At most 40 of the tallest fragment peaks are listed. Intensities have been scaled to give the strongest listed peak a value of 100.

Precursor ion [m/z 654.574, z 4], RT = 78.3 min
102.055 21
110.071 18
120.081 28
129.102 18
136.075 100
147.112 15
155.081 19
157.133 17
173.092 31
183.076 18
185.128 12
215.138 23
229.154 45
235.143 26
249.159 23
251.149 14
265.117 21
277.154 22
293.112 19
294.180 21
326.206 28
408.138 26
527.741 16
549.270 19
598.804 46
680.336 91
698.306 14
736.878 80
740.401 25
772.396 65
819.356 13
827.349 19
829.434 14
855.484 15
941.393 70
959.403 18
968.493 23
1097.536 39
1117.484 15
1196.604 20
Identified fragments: [(102.06, "a1"), (120.08, "imm. F"), (129.10, "y1-H2O"), (136.08, "imm. Y"), (147.11, "y1"), (157.13, "internal LA-CO"), (173.09, "a2"), (183.08, "b2-H2O"), (185.13, "internal LA"), (277.15, "y2-NH3"), (294.18, "y2"), (527.74, "b10-H2O++"), (549.27, "y8++"), (598.80, "y9++"), (680.34, "y10++"), (698.31, "b7-H2O"), (736.88, "y11++"), (772.40, "y12++"), (827.35, "b8-H2O"), (941.39, "b9-H2O"), (959.40, "b9"), (968.49, "y7"), (1097.54, "y8"), (1196.60, "y9")]
Putative peptide: EAGSQKDENLALYVENQFREFK
Certainty: 90%
Molecular formula: C115H175N31O39
Calculated monoisotopic mass: 2614.2663 Da

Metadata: Sampled organism(s): Homo sapiens. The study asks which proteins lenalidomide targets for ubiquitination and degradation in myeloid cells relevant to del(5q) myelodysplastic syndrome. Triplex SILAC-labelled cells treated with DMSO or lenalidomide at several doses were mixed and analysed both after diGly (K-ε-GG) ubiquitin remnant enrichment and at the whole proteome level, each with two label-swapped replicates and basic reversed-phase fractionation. The sample: extract: whole proteome; method: triplex SILAC (light/medium/heavy), basic reversed-phase fractionation, Q Exactive; silac mix: light lenalidomide 1 uM, medium lenalidomide 10 uM, heavy DMSO; fraction: 08. The sample was digested using trypsin. Fragmentation method: HCD.